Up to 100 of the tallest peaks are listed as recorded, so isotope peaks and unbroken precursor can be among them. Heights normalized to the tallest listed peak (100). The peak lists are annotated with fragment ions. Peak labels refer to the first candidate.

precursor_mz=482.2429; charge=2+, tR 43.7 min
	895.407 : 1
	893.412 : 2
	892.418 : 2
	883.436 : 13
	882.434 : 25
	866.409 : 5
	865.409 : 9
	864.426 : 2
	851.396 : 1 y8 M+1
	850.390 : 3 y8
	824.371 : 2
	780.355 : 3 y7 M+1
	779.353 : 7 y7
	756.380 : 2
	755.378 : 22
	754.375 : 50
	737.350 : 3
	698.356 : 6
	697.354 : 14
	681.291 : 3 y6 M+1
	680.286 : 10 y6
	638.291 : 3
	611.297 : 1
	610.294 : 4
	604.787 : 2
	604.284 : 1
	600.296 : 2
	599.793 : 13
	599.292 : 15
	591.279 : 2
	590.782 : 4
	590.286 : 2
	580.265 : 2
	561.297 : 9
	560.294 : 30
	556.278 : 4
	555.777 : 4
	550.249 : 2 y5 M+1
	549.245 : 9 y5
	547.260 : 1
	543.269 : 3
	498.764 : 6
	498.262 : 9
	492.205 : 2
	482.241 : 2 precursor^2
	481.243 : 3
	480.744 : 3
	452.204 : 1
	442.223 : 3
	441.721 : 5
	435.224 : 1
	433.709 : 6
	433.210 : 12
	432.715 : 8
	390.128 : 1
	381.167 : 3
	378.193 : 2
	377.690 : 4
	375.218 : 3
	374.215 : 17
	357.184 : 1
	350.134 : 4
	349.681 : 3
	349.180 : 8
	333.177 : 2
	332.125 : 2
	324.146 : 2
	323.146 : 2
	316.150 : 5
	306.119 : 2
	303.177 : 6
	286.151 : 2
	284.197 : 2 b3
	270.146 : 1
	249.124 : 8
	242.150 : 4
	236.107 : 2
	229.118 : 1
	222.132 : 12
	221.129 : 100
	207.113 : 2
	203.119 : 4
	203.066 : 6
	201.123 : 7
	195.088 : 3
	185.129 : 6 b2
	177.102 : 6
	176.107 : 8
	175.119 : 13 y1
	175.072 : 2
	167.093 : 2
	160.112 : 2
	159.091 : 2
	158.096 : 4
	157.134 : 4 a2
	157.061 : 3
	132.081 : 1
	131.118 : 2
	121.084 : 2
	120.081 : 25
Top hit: LAVMGMADR [highly likely]
PTMs: none
Elemental formula: C39H70N12O12S2
Error: +3.6 ppm
Matched intensity: 10%
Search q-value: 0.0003
Neutral mass: 962.471 Da
Looks chimeric with: TFSDIQGHWAQR, 3+, precursor 482.57. Ions: b2 249.124, y2 303.177, y3 374.215, y4 560.294, y5 697.354, y6 754.375, y7 882.434

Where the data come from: Sample: Moorella thermoacetica ATCC 39073. Experimental condition: strain: ATCC 39073. The digesting enzyme was trypsin. Fragment spectra were generated by HCD and measured on Orbitrap Fusion Lumos.